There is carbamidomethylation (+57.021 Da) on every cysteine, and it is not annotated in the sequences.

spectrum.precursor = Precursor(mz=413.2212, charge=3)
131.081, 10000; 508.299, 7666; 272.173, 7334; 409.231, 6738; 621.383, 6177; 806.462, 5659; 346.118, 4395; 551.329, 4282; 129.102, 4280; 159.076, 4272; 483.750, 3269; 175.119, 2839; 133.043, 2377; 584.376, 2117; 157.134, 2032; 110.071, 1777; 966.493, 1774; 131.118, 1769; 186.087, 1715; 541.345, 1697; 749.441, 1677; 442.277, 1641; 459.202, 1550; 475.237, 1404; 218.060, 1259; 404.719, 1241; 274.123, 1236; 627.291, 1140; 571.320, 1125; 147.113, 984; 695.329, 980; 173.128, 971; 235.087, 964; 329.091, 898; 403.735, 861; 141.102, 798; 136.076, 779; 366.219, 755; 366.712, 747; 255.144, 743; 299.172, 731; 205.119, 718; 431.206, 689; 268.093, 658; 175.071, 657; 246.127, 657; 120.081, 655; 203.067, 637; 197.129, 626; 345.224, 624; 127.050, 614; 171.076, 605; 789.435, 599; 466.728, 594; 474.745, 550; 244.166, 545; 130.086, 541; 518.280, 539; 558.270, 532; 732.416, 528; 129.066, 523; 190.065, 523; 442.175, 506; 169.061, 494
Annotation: 110.07: immonium H | 131.08: a_2 | 133.04: immonium C(cam) | 159.08: b_2 | 175.12: y_1 | 186.09: int GQ | 190.07: int CG-CO | 205.12: y_3++ | 218.06: int CG | 244.17: a_3 | 246.13: int IC-CO | 255.14: y_2-NH3 | 272.17: y_2 | 274.12: int IC | 299.17: int GQI | 346.12: int CGQ | 366.71: y_6-NH3++ | 403.74: y_7++ | 409.23: y_3 | 459.20: int ICGQ | 474.75: b_9-H2O++ | 483.75: b_9++ | 508.30: y_4 | 621.38: y_5 | 732.42: y_6-NH3 | 749.44: y_6 | 789.44: y_7-NH3 | 806.46: y_7
Top hit: SAICGQIVHPR, 0.99
Monoisotopic mass: 1236.6397 Da
Precursor error: +1.6 ppm
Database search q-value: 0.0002
From protein: 3-isopropylmalate dehydratase large subunit (leuC, A0A857DJJ4)
Taxon: Dehalobacter restrictus
Termini: one end was not made by the enzyme
Residues whose order the peaks leave open: S1-A2, I3-C4

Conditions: Taxonomy: Dehalobacter restrictus. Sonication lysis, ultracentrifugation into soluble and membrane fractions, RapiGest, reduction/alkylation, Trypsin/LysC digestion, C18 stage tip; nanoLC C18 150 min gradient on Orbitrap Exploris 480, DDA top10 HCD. Protein cleavage by trypsin. Spectra were recorded on Orbitrap Exploris 480 using HCD fragmentation.